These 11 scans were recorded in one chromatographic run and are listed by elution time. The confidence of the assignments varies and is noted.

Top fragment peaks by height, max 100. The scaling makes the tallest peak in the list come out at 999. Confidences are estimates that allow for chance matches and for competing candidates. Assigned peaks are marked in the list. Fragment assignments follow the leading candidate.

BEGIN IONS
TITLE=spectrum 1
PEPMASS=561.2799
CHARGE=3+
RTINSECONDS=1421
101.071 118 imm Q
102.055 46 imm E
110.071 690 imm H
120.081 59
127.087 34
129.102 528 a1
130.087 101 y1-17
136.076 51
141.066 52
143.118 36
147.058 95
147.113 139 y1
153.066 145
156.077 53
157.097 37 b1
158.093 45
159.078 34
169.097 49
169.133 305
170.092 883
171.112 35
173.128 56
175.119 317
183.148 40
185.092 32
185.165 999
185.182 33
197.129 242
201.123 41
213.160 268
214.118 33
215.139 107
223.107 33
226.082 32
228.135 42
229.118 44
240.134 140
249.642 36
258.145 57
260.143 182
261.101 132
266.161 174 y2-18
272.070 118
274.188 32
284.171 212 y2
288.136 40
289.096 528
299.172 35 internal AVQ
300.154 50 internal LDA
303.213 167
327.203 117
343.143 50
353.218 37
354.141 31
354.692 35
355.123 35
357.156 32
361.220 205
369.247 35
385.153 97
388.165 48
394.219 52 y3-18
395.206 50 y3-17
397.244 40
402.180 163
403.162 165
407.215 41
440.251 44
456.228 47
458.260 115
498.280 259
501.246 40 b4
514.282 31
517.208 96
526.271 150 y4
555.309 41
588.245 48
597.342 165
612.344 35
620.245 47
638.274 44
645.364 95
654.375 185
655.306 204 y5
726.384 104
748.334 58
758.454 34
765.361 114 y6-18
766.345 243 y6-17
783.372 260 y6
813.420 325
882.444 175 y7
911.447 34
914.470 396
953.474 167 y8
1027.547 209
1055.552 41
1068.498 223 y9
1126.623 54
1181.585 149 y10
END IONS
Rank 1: (carb)-LVNMLDAVQENQHK
Est. probability: 99%
Runners-up: -
Modified residues: carbamylation on the N-terminus | Calculated mass: 1680.8254 Da | Cleavages seen: 10 of 13 | Order not shown by the fragments: V2-M4, N11-Q12
Probably co-isolated: KELSPVLTSEVHSVR, charge 3, m/z 560.98; its peaks: y1 175.119, b2 258.145, y2 274.188, y3 361.220, b4 458.260, y4 498.280, b5 555.309, y5 597.342, b6 654.375, y6 726.384, y7 813.420, y8 914.470, y9 1027.547, y10 1126.623

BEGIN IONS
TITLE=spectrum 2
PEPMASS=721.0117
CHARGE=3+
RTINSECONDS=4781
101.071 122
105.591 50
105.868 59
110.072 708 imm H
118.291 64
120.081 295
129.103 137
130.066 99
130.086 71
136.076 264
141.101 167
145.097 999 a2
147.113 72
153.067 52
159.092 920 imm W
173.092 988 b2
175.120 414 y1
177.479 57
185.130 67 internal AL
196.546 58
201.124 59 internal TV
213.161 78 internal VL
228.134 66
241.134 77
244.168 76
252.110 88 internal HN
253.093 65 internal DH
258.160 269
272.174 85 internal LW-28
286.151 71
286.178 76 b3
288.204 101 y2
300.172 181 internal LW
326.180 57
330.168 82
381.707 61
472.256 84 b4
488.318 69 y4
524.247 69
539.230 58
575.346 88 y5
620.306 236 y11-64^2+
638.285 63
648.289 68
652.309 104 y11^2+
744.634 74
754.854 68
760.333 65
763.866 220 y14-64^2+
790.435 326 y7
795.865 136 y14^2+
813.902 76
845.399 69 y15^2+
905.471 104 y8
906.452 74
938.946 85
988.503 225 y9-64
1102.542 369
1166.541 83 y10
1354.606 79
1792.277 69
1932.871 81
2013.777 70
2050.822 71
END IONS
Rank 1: TALWVATDHNM(ox)DNTSTVLR
Est. probability: 90%
Runners-up: -
Modified residues: oxidation on M11 | Calculated mass: 2160.0270 Da | Cleavages seen: 12 of 18 | Order not shown by the fragments: T1-A2, A6-D8, N10-M11, N13-T14, T16-V17

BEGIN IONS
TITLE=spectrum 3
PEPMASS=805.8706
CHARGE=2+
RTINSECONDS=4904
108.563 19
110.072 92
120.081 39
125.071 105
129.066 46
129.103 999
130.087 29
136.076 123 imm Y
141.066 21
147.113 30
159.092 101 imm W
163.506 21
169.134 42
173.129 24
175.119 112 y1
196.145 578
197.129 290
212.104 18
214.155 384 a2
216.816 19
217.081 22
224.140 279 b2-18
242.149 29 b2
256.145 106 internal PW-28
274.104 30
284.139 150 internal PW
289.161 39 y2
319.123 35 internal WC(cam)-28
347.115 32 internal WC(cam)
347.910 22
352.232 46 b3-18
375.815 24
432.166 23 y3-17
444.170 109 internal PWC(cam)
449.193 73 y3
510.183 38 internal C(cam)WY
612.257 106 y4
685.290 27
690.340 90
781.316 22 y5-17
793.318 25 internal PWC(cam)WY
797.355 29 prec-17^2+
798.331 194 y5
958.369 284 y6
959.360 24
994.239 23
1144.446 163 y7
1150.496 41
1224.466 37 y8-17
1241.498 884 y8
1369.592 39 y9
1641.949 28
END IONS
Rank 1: QLKPWC(cam)WYC(cam)NR
Est. probability: 99%
Runners-up: -
Modified residues: carbamidomethylation on C6 and carbamidomethylation on C9 | Calculated mass: 1609.7282 Da | Cleavages seen: 9 of 10 | Order not shown by the fragments: Q1-L2

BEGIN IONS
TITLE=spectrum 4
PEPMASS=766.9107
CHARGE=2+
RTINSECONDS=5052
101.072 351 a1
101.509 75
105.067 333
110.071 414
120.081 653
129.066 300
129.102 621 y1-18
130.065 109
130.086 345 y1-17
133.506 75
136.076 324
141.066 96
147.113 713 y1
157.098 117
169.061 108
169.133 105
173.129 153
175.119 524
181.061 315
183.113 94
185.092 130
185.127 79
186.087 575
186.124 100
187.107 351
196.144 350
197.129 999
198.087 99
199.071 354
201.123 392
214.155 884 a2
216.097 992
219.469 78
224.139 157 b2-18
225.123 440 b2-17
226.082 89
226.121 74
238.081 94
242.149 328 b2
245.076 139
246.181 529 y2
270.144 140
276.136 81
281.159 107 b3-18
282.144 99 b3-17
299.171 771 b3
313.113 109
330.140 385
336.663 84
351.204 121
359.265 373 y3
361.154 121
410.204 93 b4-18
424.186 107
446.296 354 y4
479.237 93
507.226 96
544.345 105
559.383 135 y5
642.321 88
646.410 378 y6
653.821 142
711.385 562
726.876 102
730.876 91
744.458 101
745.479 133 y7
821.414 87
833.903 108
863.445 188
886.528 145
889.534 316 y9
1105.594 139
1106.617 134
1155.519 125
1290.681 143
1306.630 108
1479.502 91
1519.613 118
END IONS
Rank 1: QLGQ(deam)SEGSVSLSLVK
Est. probability: 80%
Runners-up: QLGQSEGSVSLSLVK picked at isotope +1 20%
A deamidated peptide is hard to tell from a heavier isotope of the unmodified one.

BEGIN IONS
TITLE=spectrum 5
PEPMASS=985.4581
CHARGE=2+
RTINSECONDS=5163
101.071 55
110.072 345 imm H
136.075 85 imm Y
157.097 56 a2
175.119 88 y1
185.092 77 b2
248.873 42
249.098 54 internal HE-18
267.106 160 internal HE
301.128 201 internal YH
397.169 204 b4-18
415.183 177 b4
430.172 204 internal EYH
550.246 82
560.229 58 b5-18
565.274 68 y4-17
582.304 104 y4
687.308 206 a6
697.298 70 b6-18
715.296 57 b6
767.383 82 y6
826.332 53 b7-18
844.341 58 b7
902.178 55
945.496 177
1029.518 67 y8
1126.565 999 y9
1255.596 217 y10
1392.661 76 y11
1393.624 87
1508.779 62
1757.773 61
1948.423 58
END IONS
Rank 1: SPTEYHEPVYANPFYR
Est. probability: 99%
Runners-up: -
Modified residues: none | Calculated mass: 1968.9006 Da | Cleavages seen: 9 of 15 | Order not shown by the fragments: S1-P2, T3-E4, V9-Y10, A11-N12, P13-Y15

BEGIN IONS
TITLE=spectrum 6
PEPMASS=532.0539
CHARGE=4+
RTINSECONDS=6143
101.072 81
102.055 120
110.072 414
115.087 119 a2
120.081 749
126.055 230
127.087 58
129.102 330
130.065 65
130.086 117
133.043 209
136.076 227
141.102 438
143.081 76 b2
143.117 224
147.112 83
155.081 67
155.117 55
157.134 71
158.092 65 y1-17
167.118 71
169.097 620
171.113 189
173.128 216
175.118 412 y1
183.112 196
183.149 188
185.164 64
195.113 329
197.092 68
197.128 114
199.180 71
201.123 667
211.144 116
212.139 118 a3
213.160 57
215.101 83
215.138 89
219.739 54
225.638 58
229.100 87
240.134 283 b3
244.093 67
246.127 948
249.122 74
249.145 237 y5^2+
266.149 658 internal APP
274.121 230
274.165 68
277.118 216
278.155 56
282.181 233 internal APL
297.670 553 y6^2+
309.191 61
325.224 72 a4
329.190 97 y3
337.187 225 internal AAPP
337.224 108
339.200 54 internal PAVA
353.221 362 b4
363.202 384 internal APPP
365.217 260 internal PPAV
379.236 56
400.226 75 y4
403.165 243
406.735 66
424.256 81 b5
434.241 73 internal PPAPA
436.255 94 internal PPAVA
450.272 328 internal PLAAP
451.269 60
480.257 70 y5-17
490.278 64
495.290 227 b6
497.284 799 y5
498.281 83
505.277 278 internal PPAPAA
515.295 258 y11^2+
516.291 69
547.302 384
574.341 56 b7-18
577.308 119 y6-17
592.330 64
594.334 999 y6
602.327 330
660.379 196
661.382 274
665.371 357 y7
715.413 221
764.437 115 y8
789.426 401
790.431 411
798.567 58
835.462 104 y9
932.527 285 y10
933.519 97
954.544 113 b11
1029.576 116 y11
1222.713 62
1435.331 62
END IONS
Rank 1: AAPLAAPPPAPAAPPAVAPPAGPR
Est. probability: 99%
Runners-up: -
Modified residues: none | Calculated mass: 2124.1844 Da | Cleavages seen: 16 of 23 | Order not shown by the fragments: P7-P11, G22-P23

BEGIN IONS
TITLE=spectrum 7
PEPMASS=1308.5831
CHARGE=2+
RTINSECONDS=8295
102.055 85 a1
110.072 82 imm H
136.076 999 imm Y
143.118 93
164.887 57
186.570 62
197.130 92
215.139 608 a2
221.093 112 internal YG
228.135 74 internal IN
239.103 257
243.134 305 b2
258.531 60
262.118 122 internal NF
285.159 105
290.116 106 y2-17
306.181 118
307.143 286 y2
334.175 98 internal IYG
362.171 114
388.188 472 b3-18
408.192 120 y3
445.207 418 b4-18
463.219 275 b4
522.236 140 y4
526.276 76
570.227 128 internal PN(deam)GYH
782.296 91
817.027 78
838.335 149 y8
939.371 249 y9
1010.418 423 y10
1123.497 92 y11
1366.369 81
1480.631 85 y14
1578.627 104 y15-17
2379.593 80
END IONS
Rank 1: EIYGINFSPN(deam)GYHIATGSGDNTC(cam)K
Est. probability: 80%
Runners-up: EIYGIN(deam)FSPNGYHIATGSGDNTC(cam)K 10%
The peaks do not settle the modification site.

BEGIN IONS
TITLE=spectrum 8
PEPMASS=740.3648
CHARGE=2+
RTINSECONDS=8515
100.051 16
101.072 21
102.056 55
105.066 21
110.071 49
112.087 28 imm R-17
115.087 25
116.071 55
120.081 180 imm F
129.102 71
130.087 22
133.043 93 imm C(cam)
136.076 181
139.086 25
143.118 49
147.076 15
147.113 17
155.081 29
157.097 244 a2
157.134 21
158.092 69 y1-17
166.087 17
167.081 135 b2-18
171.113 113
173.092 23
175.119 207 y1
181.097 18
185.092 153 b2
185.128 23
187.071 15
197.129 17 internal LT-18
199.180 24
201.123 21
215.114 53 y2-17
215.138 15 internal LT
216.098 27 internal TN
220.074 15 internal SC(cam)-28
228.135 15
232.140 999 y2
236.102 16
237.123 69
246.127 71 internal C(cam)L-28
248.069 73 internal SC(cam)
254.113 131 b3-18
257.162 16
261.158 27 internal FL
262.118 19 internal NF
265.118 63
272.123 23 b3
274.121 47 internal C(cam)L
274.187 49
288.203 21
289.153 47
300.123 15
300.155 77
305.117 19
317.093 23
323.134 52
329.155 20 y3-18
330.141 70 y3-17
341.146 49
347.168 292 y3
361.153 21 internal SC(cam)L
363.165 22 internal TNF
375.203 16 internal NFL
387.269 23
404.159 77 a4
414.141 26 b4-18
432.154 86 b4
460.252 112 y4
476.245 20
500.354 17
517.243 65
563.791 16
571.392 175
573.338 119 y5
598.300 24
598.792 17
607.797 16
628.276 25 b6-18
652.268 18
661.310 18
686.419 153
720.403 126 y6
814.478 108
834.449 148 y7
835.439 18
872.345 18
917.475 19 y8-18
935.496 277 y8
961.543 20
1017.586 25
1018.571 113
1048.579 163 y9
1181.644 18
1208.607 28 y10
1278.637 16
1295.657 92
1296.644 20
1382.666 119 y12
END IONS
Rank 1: PSSC(cam)LTNFLLN(deam)GR
Est. probability: 99%
Runners-up: -
Modified residues: carbamidomethylation on C4 and deamidation on N11 | Calculated mass: 1478.7188 Da | Cleavages seen: 12 of 12 | Order not shown by the fragments: none

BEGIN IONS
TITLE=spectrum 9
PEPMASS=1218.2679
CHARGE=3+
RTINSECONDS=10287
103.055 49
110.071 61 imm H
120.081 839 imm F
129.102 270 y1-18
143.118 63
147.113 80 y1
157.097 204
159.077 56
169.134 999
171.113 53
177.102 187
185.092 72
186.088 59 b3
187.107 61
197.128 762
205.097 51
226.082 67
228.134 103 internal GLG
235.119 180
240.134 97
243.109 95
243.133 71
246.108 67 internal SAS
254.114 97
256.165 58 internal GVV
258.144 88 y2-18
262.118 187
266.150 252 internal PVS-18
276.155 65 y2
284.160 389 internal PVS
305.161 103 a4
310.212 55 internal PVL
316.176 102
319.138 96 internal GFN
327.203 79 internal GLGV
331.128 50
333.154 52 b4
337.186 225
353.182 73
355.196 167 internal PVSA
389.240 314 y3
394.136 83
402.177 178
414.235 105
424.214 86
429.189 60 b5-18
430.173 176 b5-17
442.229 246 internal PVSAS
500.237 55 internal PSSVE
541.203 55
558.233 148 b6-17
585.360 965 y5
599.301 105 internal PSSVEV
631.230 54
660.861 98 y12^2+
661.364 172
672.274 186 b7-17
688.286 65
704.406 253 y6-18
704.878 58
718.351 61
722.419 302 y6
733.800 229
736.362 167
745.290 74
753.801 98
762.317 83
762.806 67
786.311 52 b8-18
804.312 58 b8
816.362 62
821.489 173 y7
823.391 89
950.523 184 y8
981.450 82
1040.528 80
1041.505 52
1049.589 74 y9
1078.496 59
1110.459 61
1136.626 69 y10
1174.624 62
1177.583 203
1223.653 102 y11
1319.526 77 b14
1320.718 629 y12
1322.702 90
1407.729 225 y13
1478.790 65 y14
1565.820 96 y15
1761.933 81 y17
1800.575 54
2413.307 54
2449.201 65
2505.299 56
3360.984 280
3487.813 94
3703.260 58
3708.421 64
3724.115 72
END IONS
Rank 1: GAGFNQNN(deam)GAGSENFGLGVVPVSASPSSVEVHPVLEK
Est. probability: 60%
Runners-up: GAGFNQNNGAGSEN(deam)FGLGVVPVSASPSSVEVHPVLEK 25%; GAGFNQN(deam)NGAGSENFGLGVVPVSASPSSVEVHPVLEK 10%
The peaks do not settle the modification site.

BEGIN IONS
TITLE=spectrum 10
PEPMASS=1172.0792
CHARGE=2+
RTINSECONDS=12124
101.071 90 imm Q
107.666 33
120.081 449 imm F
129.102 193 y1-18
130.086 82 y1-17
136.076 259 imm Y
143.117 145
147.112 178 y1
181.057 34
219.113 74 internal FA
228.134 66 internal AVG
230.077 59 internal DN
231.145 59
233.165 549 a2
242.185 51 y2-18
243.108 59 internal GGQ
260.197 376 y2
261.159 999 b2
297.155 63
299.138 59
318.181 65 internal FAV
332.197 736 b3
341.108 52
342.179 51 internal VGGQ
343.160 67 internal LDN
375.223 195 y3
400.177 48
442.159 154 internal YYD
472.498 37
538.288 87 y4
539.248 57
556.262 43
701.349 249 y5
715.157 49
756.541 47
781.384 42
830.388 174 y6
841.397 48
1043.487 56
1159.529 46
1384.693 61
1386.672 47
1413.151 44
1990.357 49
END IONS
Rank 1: IFAVGGQN(deam)GLGGLDNVEYYDIK
Est. probability: 75%
Runners-up: IFAVGGQ(deam)NGLGGLDNVEYYDIK 10%; IFAVGGQNGLGGLDN(deam)VEYYDIK 10%
The peaks do not settle the modification site.

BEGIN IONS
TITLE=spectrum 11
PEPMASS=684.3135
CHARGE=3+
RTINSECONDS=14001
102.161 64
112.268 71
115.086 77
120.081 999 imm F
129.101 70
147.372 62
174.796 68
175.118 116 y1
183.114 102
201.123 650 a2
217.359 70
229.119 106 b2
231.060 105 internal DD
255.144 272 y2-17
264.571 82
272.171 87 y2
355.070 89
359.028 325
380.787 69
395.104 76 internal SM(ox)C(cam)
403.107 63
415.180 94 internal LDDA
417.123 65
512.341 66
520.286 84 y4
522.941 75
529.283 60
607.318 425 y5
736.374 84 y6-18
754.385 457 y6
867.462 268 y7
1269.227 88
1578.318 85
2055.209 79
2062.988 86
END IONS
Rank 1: DLDDALSM(ox)C(cam)FLFSTFPR
Est. probability: 90%
Runners-up: -
Modified residues: oxidation on M8 and carbamidomethylation on C9 | Calculated mass: 2049.9176 Da | Cleavages seen: 7 of 16 | Order not shown by the fragments: D1-L2, D3-F10, T14-F15

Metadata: Species of origin: Homo sapiens. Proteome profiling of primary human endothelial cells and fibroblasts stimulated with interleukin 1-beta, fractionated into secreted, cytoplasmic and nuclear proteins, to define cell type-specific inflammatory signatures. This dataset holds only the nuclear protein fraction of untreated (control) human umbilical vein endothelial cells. The sample: strain: primary human umbilical vein endothelial cells (HUVEC); material: cells; extract: nuclear protein fraction; treatment: untreated control; method: Q Exactive, data-dependent label-free. Digestion enzyme: trypsin. Fragmentation | HCD.